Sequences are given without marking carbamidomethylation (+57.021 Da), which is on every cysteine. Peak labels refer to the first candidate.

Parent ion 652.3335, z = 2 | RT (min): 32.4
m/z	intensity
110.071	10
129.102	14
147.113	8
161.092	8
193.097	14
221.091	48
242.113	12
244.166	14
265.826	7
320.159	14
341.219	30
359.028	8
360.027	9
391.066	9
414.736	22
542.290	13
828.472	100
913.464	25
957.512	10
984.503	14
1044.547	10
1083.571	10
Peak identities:
| m/z | ion |
|---|---|
| 147.113 | y(1) +K |
| 244.166 | y(2) +P |
| 341.219 | y(3) +P |
| 913.464 | y(9) |
| 984.503 | y(10) +A |
| 1083.571 | y(11) +V |
| 542.290 | y(11) 2+ |
| 221.091 | b(2) +GY |
| 320.159 | b(3) +V |
| 129.102 | y(1)-H2O |
| 193.097 | a(2) |
Rank 1: GYVAGDSKANPPK (99%)
Modified residues: none
Theoretical neutral mass: 1302.6568 Da
Precursor error: -3.3 ppm
Share of listed intensity explained: 50%
Protein match: Elongation factor 1-alpha 1 (eEF1alpha1, P08736)
Location: 323-335
Order not fixed by the main ion series: G1-Y2, G5-N10

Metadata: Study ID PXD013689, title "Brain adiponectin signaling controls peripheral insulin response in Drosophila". Species sampled: Drosophila melanogaster. Recorded for this sample: material: whole larvae lysate; extract: anti-Myc immunoprecipitation. Protease used: trypsin. The peptides were measured on Q Exactive.